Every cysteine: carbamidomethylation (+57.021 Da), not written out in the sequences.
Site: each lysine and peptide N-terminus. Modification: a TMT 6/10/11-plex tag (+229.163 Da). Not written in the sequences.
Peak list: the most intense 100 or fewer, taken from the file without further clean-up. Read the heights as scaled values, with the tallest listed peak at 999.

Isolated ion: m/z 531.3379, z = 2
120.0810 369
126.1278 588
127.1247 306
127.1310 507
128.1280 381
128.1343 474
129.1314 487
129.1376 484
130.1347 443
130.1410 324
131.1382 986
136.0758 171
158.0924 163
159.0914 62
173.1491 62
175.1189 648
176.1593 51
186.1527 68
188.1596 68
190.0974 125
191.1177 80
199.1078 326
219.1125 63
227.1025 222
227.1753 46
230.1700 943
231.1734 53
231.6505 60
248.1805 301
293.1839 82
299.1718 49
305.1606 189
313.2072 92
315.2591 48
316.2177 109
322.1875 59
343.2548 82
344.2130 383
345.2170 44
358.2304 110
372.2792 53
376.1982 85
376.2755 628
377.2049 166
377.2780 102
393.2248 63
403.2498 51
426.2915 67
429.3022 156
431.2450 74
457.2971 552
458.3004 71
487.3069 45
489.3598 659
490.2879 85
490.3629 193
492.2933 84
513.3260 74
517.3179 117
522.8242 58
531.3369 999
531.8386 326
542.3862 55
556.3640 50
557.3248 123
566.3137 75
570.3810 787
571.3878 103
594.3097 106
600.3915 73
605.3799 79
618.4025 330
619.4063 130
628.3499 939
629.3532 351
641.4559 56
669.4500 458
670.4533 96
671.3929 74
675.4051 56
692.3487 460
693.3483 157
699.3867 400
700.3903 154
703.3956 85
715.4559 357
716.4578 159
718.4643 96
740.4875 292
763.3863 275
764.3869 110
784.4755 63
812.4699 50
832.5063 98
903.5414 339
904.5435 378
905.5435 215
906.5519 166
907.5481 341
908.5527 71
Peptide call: NLLVAFR
Assignment confidence: near certain, 99%
Elemental formula: C47[13C]4H85N12[15N]O11
Monoisotopic mass: 1060.6596 Da
Precursor error: +1.5 ppm
Intensity explained: 54%
Backbone bonds with an ion: 6 of 6
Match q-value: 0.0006
Protein: MMS19 nucleotide excision repair protein homolog (MMS19, Q96T76)
Protein positions: 189-195
Measured neutral mass: 1060.661 Da
Order not shown by the fragments: none
Fragment matches: 175.1189 [y1]; 322.1875 [y2]; 393.2248 [y3]; 492.2933 [y4]; 605.3799 [y5]; 718.4643 [y6]; 344.2130 [b1]; 457.2971 [b2]; 570.3810 [b3]; 669.4500 [b4]; 740.4875 [b5]; 158.0924 [y1-NH3]; 305.1606 [y2-NH3]; 376.1982 [y3-NH3]; 316.2177 [a1]; 429.3022 [a2]; 542.3862 [a3]; 641.4559 [a4]; 522.8242 [parent-NH3++]; 531.3369 [parent++]; 120.0810 [immonium F]; 230.1700 [intact tag]; 126.1278 [reporter ion]; 127.1247 [reporter ion]; 127.1310 [reporter ion]; 128.1280 [reporter ion]; 128.1343 [reporter ion]; 129.1314 [reporter ion]; 129.1376 [reporter ion]; 130.1347 [reporter ion]; 130.1410 [reporter ion]; 131.1382 [reporter ion]; 231.1734 [intact tag M+1]; 345.2170 [b1 M+1]; 458.3004 [b2 M+1]; 531.8386 [parent++ M+1]; 571.3878 [b3 M+1]; 670.4533 [b4 M+1]
Another precursor seems to contribute: M(+15.99)ISDAIPELK (3+), giving 376.2755 [y1]; 489.3598 [y2]; 490.2879 [b2]; 618.4025 [y3]; 692.3487 [b4]; 715.4559 [y4]; 763.3863 [b5]

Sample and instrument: Organism(s): Homo sapiens. Sample conditions: material: lung tissue; clinical group: never-smoker lung adenocarcinoma without EGFR or ALK alteration; extract: tryptic peptides, high-pH reversed-phase fraction, global proteome; fraction: 3. The proteins had been digested by trypsin. The measurements used Q Exactive as the mass spectrometer and HCD for fragmentation.